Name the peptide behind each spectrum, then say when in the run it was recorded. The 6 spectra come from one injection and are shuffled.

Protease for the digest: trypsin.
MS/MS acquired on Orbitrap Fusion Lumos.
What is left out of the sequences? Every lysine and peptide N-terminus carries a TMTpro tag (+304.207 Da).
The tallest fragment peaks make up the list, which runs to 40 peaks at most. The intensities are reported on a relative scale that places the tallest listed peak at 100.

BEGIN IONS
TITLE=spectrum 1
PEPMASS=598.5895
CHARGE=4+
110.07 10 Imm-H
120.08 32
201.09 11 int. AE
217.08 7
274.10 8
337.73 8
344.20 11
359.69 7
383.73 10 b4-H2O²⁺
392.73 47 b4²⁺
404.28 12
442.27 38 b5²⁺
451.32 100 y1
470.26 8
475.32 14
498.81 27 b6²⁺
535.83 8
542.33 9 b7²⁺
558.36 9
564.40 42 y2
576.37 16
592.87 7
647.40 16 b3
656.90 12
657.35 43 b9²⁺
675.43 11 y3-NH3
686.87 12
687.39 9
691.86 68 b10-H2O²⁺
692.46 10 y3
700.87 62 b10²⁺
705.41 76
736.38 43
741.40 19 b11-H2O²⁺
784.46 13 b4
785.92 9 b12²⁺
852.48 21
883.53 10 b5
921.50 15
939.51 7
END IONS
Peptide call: QLTHVLSDDSVAEQLK, 0.99
Elution time: 70.2 minutes

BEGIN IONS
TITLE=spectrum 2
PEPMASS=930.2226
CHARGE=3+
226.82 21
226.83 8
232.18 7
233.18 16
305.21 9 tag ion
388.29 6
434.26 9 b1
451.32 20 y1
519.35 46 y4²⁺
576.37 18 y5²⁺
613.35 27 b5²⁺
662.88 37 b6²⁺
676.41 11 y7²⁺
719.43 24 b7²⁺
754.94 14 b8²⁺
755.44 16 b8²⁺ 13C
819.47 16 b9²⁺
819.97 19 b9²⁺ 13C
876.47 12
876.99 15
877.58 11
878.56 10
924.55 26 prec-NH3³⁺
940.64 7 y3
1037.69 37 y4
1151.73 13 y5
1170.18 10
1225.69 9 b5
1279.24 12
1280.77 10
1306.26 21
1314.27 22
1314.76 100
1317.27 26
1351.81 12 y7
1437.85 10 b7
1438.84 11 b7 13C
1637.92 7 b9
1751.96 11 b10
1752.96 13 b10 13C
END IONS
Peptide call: EKTEEVIAENPGKK, 0.99
Elution time: 52.1 minutes

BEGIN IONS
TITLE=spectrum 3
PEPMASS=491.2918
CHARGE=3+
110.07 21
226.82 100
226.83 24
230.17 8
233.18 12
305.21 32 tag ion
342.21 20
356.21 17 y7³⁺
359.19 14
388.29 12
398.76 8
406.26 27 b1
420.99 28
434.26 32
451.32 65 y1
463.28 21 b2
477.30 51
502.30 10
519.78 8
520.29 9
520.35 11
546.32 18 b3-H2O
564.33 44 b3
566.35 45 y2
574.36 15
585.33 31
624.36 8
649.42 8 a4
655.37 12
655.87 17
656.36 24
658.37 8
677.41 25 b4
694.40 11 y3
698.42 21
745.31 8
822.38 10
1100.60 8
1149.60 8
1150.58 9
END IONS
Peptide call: TGTLTQDK, 0.99
Elution time: 45.1 minutes

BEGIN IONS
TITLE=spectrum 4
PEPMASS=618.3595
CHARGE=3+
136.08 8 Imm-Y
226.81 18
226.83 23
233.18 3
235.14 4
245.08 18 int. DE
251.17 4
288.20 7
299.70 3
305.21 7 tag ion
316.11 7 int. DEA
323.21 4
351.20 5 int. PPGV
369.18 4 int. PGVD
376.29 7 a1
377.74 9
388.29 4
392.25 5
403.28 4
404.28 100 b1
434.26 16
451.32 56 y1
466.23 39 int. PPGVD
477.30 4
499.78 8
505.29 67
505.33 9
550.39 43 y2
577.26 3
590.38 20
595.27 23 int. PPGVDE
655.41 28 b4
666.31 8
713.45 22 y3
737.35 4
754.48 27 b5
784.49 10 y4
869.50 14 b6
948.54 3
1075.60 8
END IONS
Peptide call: VPPGVDEAAYVK, 0.99
Elution time: 66.1 minutes

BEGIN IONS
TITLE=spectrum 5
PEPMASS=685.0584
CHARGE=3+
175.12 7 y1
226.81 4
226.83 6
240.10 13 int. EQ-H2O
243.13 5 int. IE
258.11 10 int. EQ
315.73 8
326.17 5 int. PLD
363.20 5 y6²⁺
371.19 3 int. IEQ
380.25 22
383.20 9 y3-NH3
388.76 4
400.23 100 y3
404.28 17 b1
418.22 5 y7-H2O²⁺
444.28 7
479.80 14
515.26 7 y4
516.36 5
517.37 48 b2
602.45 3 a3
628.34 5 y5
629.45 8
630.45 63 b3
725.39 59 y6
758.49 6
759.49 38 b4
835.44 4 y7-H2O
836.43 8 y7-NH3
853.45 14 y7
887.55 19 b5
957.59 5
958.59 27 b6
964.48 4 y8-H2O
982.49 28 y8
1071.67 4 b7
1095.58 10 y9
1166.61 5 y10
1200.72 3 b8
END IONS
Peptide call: VLIEQAIEQPLDPQR, 0.99
Elution time: 82.3 minutes

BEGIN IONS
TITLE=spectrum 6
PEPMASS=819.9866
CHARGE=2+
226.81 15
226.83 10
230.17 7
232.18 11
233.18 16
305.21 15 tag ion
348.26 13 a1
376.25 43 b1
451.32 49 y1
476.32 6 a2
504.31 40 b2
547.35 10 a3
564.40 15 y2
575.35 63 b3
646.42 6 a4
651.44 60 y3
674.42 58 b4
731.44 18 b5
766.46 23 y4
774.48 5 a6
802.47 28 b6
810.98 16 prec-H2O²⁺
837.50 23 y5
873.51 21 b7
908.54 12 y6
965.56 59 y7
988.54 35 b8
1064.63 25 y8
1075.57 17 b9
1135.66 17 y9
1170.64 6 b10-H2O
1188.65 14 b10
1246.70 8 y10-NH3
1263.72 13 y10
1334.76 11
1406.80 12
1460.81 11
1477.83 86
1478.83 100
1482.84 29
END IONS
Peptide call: AQAVGAADSLK, 0.99
Elution time: 54.2 minutes